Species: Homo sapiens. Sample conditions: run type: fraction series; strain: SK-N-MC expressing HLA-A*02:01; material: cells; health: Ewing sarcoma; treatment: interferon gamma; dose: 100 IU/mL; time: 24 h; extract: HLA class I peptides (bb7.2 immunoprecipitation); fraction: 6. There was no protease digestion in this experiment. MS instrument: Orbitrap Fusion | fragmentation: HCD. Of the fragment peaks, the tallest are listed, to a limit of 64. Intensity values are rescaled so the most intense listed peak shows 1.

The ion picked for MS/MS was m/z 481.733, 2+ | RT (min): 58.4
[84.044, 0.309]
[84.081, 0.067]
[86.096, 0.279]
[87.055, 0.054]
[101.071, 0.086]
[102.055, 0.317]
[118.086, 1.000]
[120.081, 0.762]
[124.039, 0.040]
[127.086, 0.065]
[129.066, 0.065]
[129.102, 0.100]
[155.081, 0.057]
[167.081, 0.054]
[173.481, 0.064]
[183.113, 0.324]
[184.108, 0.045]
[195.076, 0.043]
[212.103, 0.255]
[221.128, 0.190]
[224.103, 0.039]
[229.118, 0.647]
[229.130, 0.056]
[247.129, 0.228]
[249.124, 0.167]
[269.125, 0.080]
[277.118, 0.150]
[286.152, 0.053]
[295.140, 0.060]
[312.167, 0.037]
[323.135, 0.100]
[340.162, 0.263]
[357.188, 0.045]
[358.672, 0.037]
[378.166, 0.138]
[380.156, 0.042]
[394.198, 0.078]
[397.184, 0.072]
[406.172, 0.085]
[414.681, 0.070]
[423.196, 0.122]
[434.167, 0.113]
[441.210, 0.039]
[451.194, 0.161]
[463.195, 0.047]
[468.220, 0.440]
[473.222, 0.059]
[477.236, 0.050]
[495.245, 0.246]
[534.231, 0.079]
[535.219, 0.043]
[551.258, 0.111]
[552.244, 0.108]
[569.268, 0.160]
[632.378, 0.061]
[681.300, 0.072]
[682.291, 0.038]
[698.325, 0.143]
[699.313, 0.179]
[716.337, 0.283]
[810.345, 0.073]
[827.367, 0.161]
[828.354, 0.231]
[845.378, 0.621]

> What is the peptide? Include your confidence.
AGPNQTFEV [very strong, 99%]

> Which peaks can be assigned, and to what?
118.086,y1
120.081,imm. F
229.118,y2-H2O
845.378,b8
468.220,b5
102.055,imm. E
84.044,imm. E-H2O
716.337,b7
340.162,b4
212.103,int(PN)
495.245,y4
828.354,b8-NH3
247.129,y2
221.128,int(TF-CO)
699.313,b7-NH3
249.124,int(TF)
451.194,b5-NH3
827.367,b8-H2O
569.268,b6
277.118,int(FE)
698.325,b7-H2O
378.166,int(TFE)
551.258,b6-H2O
552.244,b6-NH3
323.135,b4-NH3
101.071,a2
269.125,int(GPN)
394.198,y3
397.184,int(GPNQ)
129.066,b2
127.086,int(GP-CO)
473.222,parent-NH3²⁺
155.081,int(GP)
87.055,imm. N
477.236,y4-H2O
184.108,int(PN-CO)
441.210,int(PNQT)
312.167,a4

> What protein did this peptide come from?
Gamma-interferon-inducible protein 16 (IFI16, Q16666), residues 282 to 290.

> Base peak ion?
The peak at m/z 118.086 is the ion y1, which here means the last residue (V), charge 1+.

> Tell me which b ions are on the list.
b2, b4, b5, b6, b7 and b8.

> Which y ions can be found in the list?
y1, y2, y3 and y4.